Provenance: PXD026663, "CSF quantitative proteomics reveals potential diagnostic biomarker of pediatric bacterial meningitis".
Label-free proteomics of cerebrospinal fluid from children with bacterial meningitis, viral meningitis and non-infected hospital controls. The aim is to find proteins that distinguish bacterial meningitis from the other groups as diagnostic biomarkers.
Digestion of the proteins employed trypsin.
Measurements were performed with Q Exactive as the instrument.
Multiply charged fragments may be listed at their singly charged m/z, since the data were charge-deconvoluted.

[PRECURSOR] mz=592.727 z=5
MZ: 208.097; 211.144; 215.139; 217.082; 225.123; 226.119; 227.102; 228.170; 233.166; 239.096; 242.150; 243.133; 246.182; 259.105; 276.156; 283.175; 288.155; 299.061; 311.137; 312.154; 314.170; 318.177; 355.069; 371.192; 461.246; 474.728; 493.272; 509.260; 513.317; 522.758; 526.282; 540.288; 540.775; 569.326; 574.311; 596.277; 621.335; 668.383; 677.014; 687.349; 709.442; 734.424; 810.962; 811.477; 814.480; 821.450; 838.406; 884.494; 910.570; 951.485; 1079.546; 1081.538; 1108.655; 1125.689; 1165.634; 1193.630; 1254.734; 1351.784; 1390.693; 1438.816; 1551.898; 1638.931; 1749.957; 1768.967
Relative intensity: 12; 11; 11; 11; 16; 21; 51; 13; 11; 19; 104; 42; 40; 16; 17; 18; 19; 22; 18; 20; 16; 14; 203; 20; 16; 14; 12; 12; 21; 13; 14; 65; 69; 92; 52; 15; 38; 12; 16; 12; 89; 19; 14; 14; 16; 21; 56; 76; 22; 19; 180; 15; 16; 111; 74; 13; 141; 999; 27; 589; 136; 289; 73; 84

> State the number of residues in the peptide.
It has 26 residues.

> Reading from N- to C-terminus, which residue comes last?
Arginine, symbol R.

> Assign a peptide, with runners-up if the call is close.
#1 LQELHLSSNGLESLSPEFLRPVPQLR 99%

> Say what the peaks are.
* 513.32 = y(4)+
* 709.44 = y(6)+ +PV
* 1125.69 = y(9)+ +FLR
* 1254.73 = y(10)+ +E
* 1351.78 = y(11)+ +P
* 1438.82 = y(12)+ +S
* 1551.90 = y(13)+ +L
* 1638.93 = y(14)+ +S
* 884.49 = y(15)++ +E
* 242.15 = b(2)+ +LQ
* 371.19 = b(3)+ +E
* 621.34 = b(5)+ +LH
* 734.42 = b(6)+ +L
* 821.45 = b(7)+ +S
* 1079.55 = b(10)+ +SNG
* 1108.66 = y(9)-NH3+
* 810.96 = y(14)-H2O++
* 1749.96 = y(15)-H2O+
* 225.12 = b(2)-NH3+
* 1390.69 = b(13)-H2O+
* 215.14 = EL-CO internal
* 217.08 = ES internal
* 226.12 = PQ internal
* 227.10 = PE internal
* 243.13 = EL internal
* 259.11 = SNG internal
* 288.16 = LSS internal

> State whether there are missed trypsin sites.
The peptide contains none.

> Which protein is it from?
Leucine-rich alpha-2-glycoprotein (LRG1, P02750), residues 94 to 119.

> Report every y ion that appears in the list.
y4, y6, y9, y10, y11, y12, y13, y14 and y15.